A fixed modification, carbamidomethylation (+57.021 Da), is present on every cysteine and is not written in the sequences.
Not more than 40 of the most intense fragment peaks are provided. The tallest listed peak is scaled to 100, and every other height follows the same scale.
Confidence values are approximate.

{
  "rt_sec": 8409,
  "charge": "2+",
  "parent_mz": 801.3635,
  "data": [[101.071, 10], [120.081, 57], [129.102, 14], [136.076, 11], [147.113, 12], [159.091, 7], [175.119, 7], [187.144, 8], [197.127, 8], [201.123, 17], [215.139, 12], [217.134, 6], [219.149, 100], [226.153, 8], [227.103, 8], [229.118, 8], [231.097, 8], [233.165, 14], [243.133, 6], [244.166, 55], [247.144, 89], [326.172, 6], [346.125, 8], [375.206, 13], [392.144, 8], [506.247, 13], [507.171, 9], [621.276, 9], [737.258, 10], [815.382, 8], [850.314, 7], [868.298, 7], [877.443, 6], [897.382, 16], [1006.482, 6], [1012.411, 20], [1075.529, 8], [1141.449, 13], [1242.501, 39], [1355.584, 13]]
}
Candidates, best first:
#1 VFITEDFEDMMPK (99%)
Mods: none | Chemical formula: C72H108N14O23S2 | Calculated monoisotopic mass: 1600.7153 Da | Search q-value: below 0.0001 | Protein match: Histidine kinase/HSP90-like ATPase domain-containing protein (DPMN_005153, A0A9D4MS56) | Order taken from the database: V1-F2, F7-E8
Fragment annotation: 219.15 (a2) | 247.14 (b2) | 120.08 (imm(F)) | 244.17 (y2) | 1242.50 (y10) | 1012.41 (y8) | 897.38 (y7) | 129.10 (y1-H2O) | 506.25 (y4) | 375.21 (y3) | 1355.58 (y11) | 1141.45 (y9) | 147.11 (y1) | 215.14 (int. IT) | 621.28 (y5) | 507.17 (int. DFED) | 226.15 (y2-H2O) | 187.14 (int. IT-CO) | 197.13 (int. IT-H2O) | 346.13 (int. TED) | 392.14 (int. EDF) | 231.10 (int. TE)

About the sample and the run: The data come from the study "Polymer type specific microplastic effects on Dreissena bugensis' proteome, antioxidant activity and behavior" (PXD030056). Sample origin: Dreissena rostriformis bugensis. The protein sample was treated with trypsin for digestion. Note that the instrument was Q Exactive HF-X.